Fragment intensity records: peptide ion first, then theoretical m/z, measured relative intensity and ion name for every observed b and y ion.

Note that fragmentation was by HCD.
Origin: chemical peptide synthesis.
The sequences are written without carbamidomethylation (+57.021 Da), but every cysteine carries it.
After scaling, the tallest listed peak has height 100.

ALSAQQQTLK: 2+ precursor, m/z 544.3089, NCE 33
147.113, int 19 [y1]
185.128, int 34 [b2]
260.197, int 7 [y2]
272.160, int 10 [b3]
343.198, int 1 [b4]
361.245, int 9 [y3]
373.214, int 2 [y6^2]
408.732, int 1 [y7^2]
452.248, int 2 [y8^2]
471.256, int 2 [b5]
489.303, int 10 [y4]
599.315, int 2 [b6]
617.362, int 18 [y5]
745.420, int 26 [y6]
816.457, int 26 [y7]
903.489, int 100 [y8]
1016.573, int 1 [y9]

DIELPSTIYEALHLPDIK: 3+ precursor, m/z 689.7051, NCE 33
147.113, int 37 [y1]
229.118, int 100 [b2]
260.197, int 50 [y2]
358.161, int 81 [b3]
472.277, int 65 [y4]
585.361, int 14 [y5]
706.893, int 13 [y12^2]
722.420, int 21 [y6]
750.409, int 8 [y13^2]
798.935, int 57 [y14^2]
835.504, int 10 [y7]
906.541, int 16 [y8]
1035.583, int 33 [y9]
1198.647, int 56 [y10]
1311.731, int 14 [y11]
1499.810, int 12 [y13]
1596.863, int 8 [y14]

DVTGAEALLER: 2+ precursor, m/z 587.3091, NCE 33
175.119, int 24 [y1]
215.103, int 38 [b2]
304.162, int 9 [y2]
316.150, int 7 [b3]
373.172, int 3 [b4]
417.246, int 17 [y3]
444.209, int 3 [b5]
480.261, int 1 [y9^2]
530.330, int 23 [y4]
573.251, int 1 [b6]
601.367, int 48 [y5]
644.289, int 1 [b7]
730.409, int 53 [y6]
801.446, int 32 [y7]
858.468, int 79 [y8]
870.457, int 2 [b9]
959.516, int 100 [y9]

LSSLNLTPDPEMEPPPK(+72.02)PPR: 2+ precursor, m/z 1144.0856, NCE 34
175.119, int 13 [y1]
201.123, int 7 [b2]
288.155, int 4 [b3]
369.224, int 18 [y3]
515.282, int 11 [b5]
628.366, int 4 [b6]
666.393, int 8 [y5]
673.842, int 3 [y11^2]
729.414, int 4 [b7]
763.446, int 10 [y6]
860.499, int 100 [y7]
989.541, int 7 [y8]
1120.582, int 9 [y9]
1346.677, int 81 [y11]
1461.704, int 2 [y12]
1558.757, int 65 [y13]
1659.805, int 12 [y14]

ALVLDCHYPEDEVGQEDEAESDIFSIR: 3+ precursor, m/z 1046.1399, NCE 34
175.119, int 51 [y1]
185.128, int 100 [b2]
284.197, int 60 [b3]
288.203, int 12 [y2]
375.235, int 40 [y3]
397.281, int 7 [b4]
522.303, int 37 [y4]
635.388, int 74 [y5]
721.816, int 5 [b12^2]
750.414, int 23 [y6]
809.397, int 14 [b7]
837.446, int 91 [y7]
966.489, int 88 [y8]
972.461, int 50 [b8]
1037.526, int 99 [y9]
1166.569, int 52 [y10]
1198.556, int 8 [b10]
1281.596, int 84 [y11]
1313.583, int 12 [b11]
1410.638, int 39 [y12]
1442.626, int 35 [b12]
1541.694, int 16 [b13]
1595.718, int 42 [y14]
1598.716, int 10 [b14]

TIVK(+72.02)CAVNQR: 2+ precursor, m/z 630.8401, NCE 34
175.119, int 28 [y1]
215.139, int 100 [b2]
303.178, int 11 [y2]
314.207, int 13 [b3]
417.220, int 38 [y3]
514.324, int 6 [b4]
516.289, int 30 [y4]
587.326, int 63 [y5]

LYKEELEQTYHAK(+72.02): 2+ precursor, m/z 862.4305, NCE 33
110.071, int 90 [H immonium]
219.134, int 15 [y1]
277.155, int 32 [b2]
290.171, int 33 [y2]
427.230, int 100 [y3]
590.293, int 27 [y4]
691.341, int 25 [y5]
724.357, int 45 [y11^2]
948.442, int 29 [y7]
1190.569, int 29 [y9]
1319.611, int 53 [y10]
1447.706, int 25 [y11]

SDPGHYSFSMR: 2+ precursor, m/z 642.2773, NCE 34
175.119, int 44 [y1]
203.066, int 6 [b2]
300.119, int 3 [b3]
357.140, int 3 [b4]
393.191, int 7 [y3]
464.211, int 64 [y7^2]
492.721, int 23 [y8^2]
494.199, int 4 [b5]
540.260, int 14 [y4]
541.248, int 76 [y9^2]
627.292, int 63 [y5]
790.355, int 100 [y6]
927.414, int 17 [y7]
984.436, int 34 [y8]
1081.488, int 16 [y9]

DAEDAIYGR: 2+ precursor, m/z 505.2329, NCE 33
175.119, int 20 [y1]
187.071, int 61 [b2]
232.140, int 22 [y2]
254.648, int 1 [y4^2]
316.114, int 19 [b3]
395.204, int 76 [y3]
431.141, int 10 [b4]
502.178, int 6 [b5]
508.288, int 48 [y4]
579.325, int 72 [y5]
694.352, int 100 [y6]
823.394, int 58 [y7]
894.432, int 2 [y8]

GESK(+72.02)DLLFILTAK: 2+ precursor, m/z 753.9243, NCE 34
147.113, int 58 [y1]
187.071, int 66 [b2]
218.150, int 41 [y2]
274.103, int 16 [b3]
319.198, int 96 [y3]
432.282, int 78 [y4]
545.366, int 45 [y5]
692.434, int 89 [y6]
805.518, int 85 [y7]
918.602, int 51 [y8]
1033.629, int 100 [y9]
1075.567, int 51 [b9]
1188.651, int 16 [b10]
1233.745, int 12 [y10]
1320.777, int 21 [y11]

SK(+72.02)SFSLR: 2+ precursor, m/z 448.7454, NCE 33
175.119, int 13 [y1]
288.155, int 11 [b2]
288.203, int 3 [y2]
375.187, int 5 [b3]
375.235, int 8 [y3]
405.229, int 2 [y6^2]
522.256, int 1 [b4]
522.303, int 17 [y4]
609.288, int 1 [b5]
609.336, int 100 [y5]
809.452, int 3 [y6]

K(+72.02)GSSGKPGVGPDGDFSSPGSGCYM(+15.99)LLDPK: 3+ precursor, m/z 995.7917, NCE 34
147.113, int 65 [y1]
173.092, int 17 [b3^2]
244.166, int 52 [y2]
258.145, int 23 [b2]
359.193, int 28 [y3]
472.277, int 40 [y4]
1256.565, int 100 [y11]

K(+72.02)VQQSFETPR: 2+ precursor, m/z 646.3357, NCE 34
175.119, int 33 [y1]
272.172, int 17 [y2]
300.192, int 26 [b2]
373.219, int 16 [y3]
428.250, int 10 [b3]
502.262, int 10 [y4]
556.309, int 4 [b4]
643.341, int 2 [b5]
649.330, int 16 [y5]
736.362, int 39 [y6]
864.421, int 36 [y7]
992.480, int 100 [y8]
1091.548, int 24 [y9]